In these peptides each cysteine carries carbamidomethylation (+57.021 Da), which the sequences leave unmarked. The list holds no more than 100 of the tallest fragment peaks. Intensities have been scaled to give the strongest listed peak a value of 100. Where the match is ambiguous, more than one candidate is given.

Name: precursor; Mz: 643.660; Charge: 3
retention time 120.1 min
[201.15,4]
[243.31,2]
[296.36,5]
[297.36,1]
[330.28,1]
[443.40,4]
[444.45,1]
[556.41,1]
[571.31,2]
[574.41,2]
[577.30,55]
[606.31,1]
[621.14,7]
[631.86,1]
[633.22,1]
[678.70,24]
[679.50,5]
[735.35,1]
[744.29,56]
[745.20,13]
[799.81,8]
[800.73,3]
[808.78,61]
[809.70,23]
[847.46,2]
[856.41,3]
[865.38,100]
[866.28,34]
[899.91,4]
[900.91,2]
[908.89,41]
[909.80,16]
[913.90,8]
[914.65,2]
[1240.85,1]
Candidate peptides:
1) QAEEQVEAARKDLDQAK (confidence 0.99)
Elemental formula: C79H133N25O31; Bonds covered: 3 of 16; Protein: Helicase SRCAP (SRCAP, Q6ZRS2); Residues: 2334-2350; Species: Homo sapiens; Neutral mass: 1927.958 Da
Peaks accounted for: 201.15 = y2-NH3, 577.30 = y15^3, 621.14 = b11^2, 678.70 = b12^2, 865.38 = y15^2

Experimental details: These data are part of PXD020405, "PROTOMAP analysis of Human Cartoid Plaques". The sample was sourced from Homo sapiens. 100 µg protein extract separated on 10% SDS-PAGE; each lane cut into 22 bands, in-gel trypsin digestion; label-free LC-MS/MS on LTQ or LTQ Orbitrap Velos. The sample was digested using trypsin. Note that fragmentation was by CID. Expect fragment mass errors of up to 0.5 m/z.